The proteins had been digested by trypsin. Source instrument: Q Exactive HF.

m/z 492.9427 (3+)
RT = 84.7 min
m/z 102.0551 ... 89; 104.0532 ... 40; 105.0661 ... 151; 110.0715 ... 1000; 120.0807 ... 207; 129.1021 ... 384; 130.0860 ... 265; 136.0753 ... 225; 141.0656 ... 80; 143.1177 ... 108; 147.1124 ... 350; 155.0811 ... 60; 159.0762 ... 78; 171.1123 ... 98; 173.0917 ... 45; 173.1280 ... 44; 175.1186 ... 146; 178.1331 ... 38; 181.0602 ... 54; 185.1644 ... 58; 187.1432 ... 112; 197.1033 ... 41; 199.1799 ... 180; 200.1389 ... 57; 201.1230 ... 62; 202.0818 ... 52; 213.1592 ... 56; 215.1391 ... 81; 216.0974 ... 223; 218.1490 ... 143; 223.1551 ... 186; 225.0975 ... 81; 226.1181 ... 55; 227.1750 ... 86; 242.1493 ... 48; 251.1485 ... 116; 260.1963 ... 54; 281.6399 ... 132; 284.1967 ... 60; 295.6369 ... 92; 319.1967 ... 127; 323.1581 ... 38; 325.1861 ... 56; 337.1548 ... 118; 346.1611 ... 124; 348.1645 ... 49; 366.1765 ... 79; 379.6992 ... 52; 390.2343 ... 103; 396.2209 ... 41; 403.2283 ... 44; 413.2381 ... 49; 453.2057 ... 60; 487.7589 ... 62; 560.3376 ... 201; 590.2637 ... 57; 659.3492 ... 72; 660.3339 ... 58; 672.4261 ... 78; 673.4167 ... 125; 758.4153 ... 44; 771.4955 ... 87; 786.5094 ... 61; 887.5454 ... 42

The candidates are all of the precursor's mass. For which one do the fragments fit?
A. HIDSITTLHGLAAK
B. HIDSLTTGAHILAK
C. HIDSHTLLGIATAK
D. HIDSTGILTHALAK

Option C. Matched b and y ions per candidate: 5 for A, 5 for B, 15 for C and 5 for D.

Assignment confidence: near certain
Assignments:
mz,ion
110.0715,immonium H
129.1021,y1-H2O+
130.0860,y1-NH3+
143.1177,LG-CO internal
147.1124,y1+
155.0811,AT-H2O internal
171.1123,LG internal
173.0917,AT internal
187.1432,TL-CO internal
197.1033,SH-CO internal
199.1799,LL-CO internal
200.1389,y2-H2O+
201.1230,y2-NH3+
215.1391,TL internal
218.1490,y2+
223.1551,a2+
225.0975,SH internal
227.1750,LL internal
242.1493,GIA internal
251.1485,b2+
284.1967,LLG internal
295.6369,b5++
319.1967,y3+
337.1548,b6-H2O++
346.1611,b6++
348.1645,b3-H2O+
366.1765,b3+
390.2343,y4+
453.2057,b4+
487.7589,b9++
560.3376,y6+
590.2637,b5+
673.4167,y7+
786.5094,y8+
887.5454,y9+